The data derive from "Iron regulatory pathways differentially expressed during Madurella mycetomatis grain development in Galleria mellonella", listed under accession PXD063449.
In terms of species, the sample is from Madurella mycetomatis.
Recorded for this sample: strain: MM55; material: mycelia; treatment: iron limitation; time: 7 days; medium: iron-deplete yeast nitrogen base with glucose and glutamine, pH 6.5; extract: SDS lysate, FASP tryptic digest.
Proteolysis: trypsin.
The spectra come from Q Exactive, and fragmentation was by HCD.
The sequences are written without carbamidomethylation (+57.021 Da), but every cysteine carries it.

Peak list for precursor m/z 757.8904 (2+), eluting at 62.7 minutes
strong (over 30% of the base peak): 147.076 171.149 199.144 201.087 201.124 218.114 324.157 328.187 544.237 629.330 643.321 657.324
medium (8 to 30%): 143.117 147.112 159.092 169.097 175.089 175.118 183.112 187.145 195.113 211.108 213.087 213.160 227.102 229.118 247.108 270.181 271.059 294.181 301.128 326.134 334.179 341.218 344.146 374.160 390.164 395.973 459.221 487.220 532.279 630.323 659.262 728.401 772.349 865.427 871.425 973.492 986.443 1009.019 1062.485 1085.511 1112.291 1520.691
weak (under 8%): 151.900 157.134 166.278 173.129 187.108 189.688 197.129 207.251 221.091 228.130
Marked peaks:
- y1, 147.076
- a2, 171.149
- b2, 199.144
- y2-17, 201.087
- y2, 218.114
- GIV internal, 270.181
- PPE internal, 324.157
- EVD-18 internal, 326.134
- b3, 328.187
- GIVA internal, 341.218
- EVD internal, 344.146
- PEY internal, 390.164
- PPEY internal, 487.220
- PPEYG internal, 544.237
- PPEYGI internal, 657.324
- b8, 865.427
- y9, 973.492
- b10, 1085.511
First choice: VVEVDPPEYGIVAQ - very strong
PTMs: none
Molecular formula: C69H107N15O23
Precursor mass error: -0.1 ppm
Matched intensity: 51%
Backbone bonds with an ion: 7 of 13
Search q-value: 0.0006
Source protein: Cell division control protein 48 (MMYC01_207717, A0A175VYV0)
Protein positions: 185-198
Organism: Madurella mycetomatis
Neutral mass: 1513.766 Da
Stretches of unproven order: V4-D5, P6-E8, Y9-G10, I11-V12